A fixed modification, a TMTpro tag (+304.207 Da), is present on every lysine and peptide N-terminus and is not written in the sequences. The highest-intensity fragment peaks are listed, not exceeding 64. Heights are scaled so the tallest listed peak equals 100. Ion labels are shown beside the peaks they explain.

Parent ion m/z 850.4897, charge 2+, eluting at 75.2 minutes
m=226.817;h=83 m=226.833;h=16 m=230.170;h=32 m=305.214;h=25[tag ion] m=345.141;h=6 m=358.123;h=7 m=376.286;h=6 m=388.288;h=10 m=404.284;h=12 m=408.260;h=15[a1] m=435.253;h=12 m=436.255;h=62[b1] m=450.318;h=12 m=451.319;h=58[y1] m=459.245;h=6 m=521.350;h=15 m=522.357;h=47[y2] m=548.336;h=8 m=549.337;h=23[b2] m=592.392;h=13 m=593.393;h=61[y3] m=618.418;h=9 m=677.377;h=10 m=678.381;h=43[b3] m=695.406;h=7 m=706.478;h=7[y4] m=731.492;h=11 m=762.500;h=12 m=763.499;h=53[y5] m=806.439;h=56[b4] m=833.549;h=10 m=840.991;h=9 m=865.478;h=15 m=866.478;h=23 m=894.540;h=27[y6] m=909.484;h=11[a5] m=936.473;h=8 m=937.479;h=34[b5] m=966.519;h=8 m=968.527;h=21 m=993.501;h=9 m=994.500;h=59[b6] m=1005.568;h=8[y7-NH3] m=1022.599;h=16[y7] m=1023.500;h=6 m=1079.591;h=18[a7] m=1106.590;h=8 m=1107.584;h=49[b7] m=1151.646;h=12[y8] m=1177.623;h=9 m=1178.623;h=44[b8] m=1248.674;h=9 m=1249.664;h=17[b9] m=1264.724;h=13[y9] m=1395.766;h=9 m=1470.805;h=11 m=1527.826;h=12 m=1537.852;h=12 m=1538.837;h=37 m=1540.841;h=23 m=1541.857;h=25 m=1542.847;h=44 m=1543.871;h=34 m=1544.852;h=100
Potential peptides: {"MLEQMGIAAK": "99%"}
Modified residues: only the fixed ones
Molecular formula: C62[13C]14H132N14[15N]4O20S2
Calculated monoisotopic mass: 1698.9658 Da
Mass error: -0.5 ppm
Explained intensity: 51%

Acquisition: Enzyme: trypsin. Spectra from Orbitrap Fusion Lumos.